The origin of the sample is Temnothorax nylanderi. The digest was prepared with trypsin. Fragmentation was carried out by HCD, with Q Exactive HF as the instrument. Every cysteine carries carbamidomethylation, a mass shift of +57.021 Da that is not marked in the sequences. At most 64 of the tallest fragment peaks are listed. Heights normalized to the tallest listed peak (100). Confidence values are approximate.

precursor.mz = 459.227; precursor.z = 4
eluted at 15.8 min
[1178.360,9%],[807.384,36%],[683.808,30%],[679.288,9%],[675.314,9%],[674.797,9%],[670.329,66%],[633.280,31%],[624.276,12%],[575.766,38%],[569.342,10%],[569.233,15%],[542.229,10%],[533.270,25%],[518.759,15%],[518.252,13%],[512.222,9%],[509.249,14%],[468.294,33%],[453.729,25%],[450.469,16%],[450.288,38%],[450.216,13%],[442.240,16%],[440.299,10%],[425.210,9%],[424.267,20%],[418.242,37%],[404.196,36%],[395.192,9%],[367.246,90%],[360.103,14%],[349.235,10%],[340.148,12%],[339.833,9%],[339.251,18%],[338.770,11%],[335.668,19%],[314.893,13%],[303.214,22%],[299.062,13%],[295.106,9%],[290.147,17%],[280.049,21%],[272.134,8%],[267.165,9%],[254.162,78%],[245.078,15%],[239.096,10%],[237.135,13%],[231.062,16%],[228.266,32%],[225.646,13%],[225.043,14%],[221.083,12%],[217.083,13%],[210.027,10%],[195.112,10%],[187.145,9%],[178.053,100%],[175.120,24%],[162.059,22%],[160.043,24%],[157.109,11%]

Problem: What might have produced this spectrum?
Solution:
1. RPLTTDDEVHHDDRK, very high

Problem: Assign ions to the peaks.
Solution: b_3-H2O^2 (175.120), internal TD (217.083), b_4-H2O^2 (225.646), internal DD (231.062), b_2-NH3 (237.135), internal DE (245.078), b_2 (254.162), internal DR (272.134), y_2 (303.214), y_5^2 (335.668), a_3 (339.251), b_3-H2O (349.235), internal DDE (360.103), b_3 (367.246), y_6-H2O^2 (395.192), y_6^2 (404.196), y_3 (418.242), a_4 (440.299), b_4-H2O (450.288), y_7^2 (453.729), b_4 (468.294), y_8-H2O^2 (509.249), y_8^2 (518.252), y_8^2 M+1 (518.759), y_4 (533.270), b_5 (569.342), y_9^2 (575.766), y_10-H2O^2 (624.276), y_10^2 (633.280), y_5 (670.329), y_11-H2O^2 (674.797), y_11^2 (683.808), y_6 (807.384)

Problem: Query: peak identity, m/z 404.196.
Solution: The signal at m/z 404.196 corresponds to y_6^2, namely the last 6 residues (HHDDRK), charge 2+.

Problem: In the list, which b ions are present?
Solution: b2, b3, b4 and b5.

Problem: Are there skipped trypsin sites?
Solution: 1 skipped, after R14.